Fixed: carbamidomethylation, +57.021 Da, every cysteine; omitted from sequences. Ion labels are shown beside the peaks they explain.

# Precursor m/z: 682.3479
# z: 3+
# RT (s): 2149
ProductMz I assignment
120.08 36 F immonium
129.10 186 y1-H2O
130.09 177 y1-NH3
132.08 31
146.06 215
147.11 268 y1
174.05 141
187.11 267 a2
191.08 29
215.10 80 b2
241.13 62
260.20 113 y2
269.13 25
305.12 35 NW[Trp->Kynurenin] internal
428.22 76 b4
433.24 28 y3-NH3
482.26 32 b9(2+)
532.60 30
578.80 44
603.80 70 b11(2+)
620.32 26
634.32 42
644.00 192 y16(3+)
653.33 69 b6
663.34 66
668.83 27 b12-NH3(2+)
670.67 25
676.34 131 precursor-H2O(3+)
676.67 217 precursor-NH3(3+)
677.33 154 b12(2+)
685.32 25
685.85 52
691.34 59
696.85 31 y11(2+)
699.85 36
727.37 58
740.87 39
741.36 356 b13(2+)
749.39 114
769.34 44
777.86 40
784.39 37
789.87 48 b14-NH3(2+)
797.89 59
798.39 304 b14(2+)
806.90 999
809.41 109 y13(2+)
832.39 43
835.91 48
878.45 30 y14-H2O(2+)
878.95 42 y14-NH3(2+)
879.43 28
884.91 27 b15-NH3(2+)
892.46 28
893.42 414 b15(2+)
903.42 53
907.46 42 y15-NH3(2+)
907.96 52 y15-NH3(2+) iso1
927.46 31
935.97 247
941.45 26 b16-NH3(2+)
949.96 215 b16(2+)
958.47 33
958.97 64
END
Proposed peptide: DVGRPQPGRENFQNW[Trp->Kynurenin]LK
Probability correct: 90%
Modified residues: oxidation to kynurenine on W15
Mass error: -1.0 ppm
Matched intensity: 57%
Bonds covered: 11 of 16
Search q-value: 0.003
From protein: Transgelin-2 (TAGLN2, P37802)
Protein positions: 41-57

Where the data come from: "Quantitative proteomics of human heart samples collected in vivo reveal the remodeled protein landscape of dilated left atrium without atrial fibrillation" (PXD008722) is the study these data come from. Sample source (organism): Homo sapiens. Sample details: material: right atrium biopsy; clinical group: mitral valve regurgitation; fraction: 11. Enzymatic digestion was performed using trypsin. Run on Q Exactive, fragmented with HCD.